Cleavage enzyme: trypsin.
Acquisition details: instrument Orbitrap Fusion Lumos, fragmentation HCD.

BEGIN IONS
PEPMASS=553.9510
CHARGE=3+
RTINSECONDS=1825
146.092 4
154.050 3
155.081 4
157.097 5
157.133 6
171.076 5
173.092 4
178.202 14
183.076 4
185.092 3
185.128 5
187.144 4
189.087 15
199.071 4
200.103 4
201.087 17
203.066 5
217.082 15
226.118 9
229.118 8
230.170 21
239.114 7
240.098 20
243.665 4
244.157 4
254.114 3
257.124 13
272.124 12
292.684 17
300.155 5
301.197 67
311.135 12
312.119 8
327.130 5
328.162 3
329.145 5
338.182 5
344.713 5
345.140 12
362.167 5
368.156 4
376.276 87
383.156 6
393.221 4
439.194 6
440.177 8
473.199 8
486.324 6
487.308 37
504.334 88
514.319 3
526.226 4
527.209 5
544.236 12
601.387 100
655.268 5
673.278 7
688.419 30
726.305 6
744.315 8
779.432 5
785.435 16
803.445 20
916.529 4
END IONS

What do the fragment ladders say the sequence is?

The 3+ precursor ion, m/z 553.9510, has neutral mass 1658.831 Da.

y series, C-terminal residue first, counted from water plus a proton (19.018):
y1 376.276: +357.258 = K(+229.16)
y2 504.334: +128.058 = Q
y3 601.387: +97.053 = P
y4 688.419: +87.032 = S
y5 803.445: +115.026 = D
y6 916.529: +113.084 = L/I
How far from the last y ion to MH+? 743.31 = residues not identified by this step

The b ladder begins at 1.007 (a proton) and is read from the N-terminus:
b2 217.082: +216.075 = a gap that may be D + T, or E + S (this step gives no order)
b3 345.140: +128.058 = Q
b4 473.199: +128.059 = Q
b5 544.236: +71.037 = A
b6 673.278: +129.042 = E
b7 744.315: +71.037 = A

Partial sequence: <gap 216.075>QQAEALDSPQK(+229.16). L = Leu or Ile.

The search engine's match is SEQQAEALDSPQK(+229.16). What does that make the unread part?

Gap 216.075 -> SE (216.075)
Its calculated mass is 1658.831 Da, and the precursor gives 1658.831.

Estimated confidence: high, 99%
Assignments:
601.387,y3
504.334,y2
376.276,y1
301.197,y3 2+
487.308,y2-NH3
688.419,y4
230.170,intact tag
803.445,y5
201.087,int(AE)
292.684,y3-NH3 2+
785.435,y5-H2O
217.082,b2
189.087,a2
257.124,int(QQ)
544.236,b5
311.135,int(QAE-H2O)
345.140,b3
272.124,int(AEA)
226.118,int(PQ)
229.118,int(LD)
744.315,b7
473.199,b4
673.278,b6
157.133,int(AL-CO)
486.324,y2-H2O
726.305,b7-H2O
329.145,int(QAE)
344.713,y4 2+
527.209,b5-NH3
655.268,b6-H2O
300.155,int(ALD)
185.128,int(AL)
203.066,int(DS)
157.097,int(SP-CO)
327.130,b3-H2O
199.071,b2-H2O
200.103,int(QA)
183.076,int(AE-H2O)
526.226,b5-H2O
393.221,y5-H2O 2+
244.157,y2-NH3 2+
173.092,int(AE-CO)
916.529,y6
328.162,int(QQA)
185.092,int(SP)
254.114,int(AEA-H2O)